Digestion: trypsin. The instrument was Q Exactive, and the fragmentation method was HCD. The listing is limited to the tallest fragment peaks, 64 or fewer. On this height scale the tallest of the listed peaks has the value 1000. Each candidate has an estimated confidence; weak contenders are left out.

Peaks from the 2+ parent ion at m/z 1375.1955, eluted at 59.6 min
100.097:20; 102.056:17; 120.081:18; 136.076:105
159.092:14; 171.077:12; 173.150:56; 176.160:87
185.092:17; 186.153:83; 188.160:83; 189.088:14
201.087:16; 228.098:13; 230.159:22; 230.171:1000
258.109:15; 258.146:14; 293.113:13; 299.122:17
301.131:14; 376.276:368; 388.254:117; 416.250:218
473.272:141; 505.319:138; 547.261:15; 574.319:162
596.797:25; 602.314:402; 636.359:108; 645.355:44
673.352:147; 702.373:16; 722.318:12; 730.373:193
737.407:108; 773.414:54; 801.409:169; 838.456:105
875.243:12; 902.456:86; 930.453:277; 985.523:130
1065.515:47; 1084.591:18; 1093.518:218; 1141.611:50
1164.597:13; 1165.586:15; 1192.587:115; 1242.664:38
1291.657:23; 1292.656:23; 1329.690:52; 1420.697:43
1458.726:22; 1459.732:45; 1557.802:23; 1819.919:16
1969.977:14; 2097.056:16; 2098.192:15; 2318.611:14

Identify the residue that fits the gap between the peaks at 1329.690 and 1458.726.
Difference 129.036, in line with glutamate (E) (residue mass 129.043).

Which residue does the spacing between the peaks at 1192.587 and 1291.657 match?
That is a gap of 99.070, so it matches valine (V) (residue mass 99.068).

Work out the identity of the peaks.
376.28,y1
505.32,y2
636.36,y3
737.41,y4
838.46,y5
985.52,y6
1084.59,y7
1141.61,y8
1242.66,y9
1329.69,y10
1458.73,y11
1557.80,y12
416.25,b1
473.27,b2
602.31,b3
673.35,b4
730.37,b5
801.41,b6
930.45,b7
1093.52,b8
1192.59,b9
1291.66,b10
1420.70,b11
388.25,a1
574.32,a3
645.36,a4
702.37,a5
773.41,a6
902.46,a7
1065.52,a8
1164.60,a9
171.08,int ST-H2O
189.09,int ST
201.09,int EA
258.11,int GEA
258.15,int TGV
293.11,int EY
102.06,Imm-E
120.08,Imm-F
136.08,Imm-Y
159.09,Imm-W
230.17,whole tag
1292.66,b10 M+1

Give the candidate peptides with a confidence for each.
[TMT6plex]-WGEAGAEYVVESTGVFTTMEK[TMT6plex]
Match confidence: 99%

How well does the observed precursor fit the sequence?
Against the calculated m/z of 1375.1934, the error is +1.5 ppm.

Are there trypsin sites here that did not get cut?
No, none.

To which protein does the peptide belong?
Glyceraldehyde-3-phosphate dehydrogenase (Gapdh, P16858), residues 85 to 105; the same sequence is also encoded elsewhere (other genes: 2).

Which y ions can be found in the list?
y1, y2, y3, y4, y5, y6, y7, y8, y9, y10, y11 and y12.